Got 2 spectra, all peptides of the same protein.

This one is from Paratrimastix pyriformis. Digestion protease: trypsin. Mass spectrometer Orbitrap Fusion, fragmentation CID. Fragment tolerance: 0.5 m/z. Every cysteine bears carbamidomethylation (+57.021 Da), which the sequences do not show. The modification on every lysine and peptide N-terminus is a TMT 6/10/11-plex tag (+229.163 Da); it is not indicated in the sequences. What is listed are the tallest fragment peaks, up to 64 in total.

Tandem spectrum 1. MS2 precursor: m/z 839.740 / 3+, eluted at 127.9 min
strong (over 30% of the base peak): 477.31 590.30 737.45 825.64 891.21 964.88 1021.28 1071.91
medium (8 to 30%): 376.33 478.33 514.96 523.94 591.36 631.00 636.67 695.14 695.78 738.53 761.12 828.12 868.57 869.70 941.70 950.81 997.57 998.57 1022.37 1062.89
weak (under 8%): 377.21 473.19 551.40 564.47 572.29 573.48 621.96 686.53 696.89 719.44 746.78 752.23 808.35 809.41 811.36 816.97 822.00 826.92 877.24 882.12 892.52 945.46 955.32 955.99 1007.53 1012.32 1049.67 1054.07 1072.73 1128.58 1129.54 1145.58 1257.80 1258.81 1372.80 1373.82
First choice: QYDGDHTVDEMEMFLTK
Reliability: confident
Labelled peaks:
y1 376.33
y2 477.31
y3 590.30
y4 737.45
y5 868.57
y6 997.57
y7 1128.58
y8 1257.80
y9 1372.80
y14 2+ 941.70
b5 808.35
b6 945.46
b6 2+ 473.19
b7 2+ 523.94
b8 1145.58
b9 2+ 631.00
b10 2+ 695.78
b11 2+ 761.12
b12 2+ 825.64
b13 2+ 891.21
b14 2+ 964.88
b15 2+ 1021.28
b16 2+ 1071.91
y4-H2O 719.44
b16-H2O 2+ or b16-NH3 2+ 1062.89
y1 iso1 377.21
y2 iso1 478.33
y3 iso1 591.36
y4 iso1 738.53
b5 iso1 809.41
y5 iso1 869.70
y6 iso1 998.57
y7 iso1 1129.54
y8 iso1 1258.81
y9 iso1 1373.82

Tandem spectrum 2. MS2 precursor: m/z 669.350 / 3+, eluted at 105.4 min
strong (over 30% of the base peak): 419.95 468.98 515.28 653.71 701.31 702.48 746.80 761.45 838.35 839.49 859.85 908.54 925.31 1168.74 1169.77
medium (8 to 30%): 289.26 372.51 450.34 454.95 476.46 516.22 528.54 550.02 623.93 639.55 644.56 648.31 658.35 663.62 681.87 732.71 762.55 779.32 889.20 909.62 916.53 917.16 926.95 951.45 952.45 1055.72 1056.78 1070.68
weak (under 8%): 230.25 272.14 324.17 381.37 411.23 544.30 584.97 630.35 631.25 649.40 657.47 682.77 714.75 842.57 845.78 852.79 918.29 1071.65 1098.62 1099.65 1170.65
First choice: GYPTIFFIHGEPENR
Reliability: confident
Labelled peaks:
y2 289.26
y4 515.28
y6 701.31
y7 838.35
y7 2+ 419.95
y8 951.45
y8 2+ 476.46
y9 1098.62
y9 2+ 550.02
y13 2+ 779.32
b2 450.34
b4 648.31
b5 761.45
b6 908.54
b6 2+ 454.95
b7 1055.72
b7 2+ 528.54
b8 1168.74
b8 2+ 584.97
b9 2+ 653.71
b10 2+ 681.87
b11 2+ 746.80
b13 2+ 859.85
b14 2+ 916.53
y2-NH3 272.14
b4-H2O 630.35
b9-H2O 2+ 644.56
precursor-H2O 3+ 663.62
y4 iso1 516.22
b4 iso1 649.40
y6 iso1 702.48
b5 iso1 762.55
y7 iso1 839.49
b6 iso1 909.62
y8 iso1 952.45
b7 iso1 1056.78
y9 iso1 1099.65

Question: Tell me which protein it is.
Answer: Thioredoxin domain-containing protein (PAPYR_6745, A0ABQ8UJ37).

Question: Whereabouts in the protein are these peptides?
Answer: GYPTIFFIHGEPENR (101-115), QYDGDHTVDEMEMFLTK (119-135).

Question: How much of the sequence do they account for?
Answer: 32 of 421 residues (8%).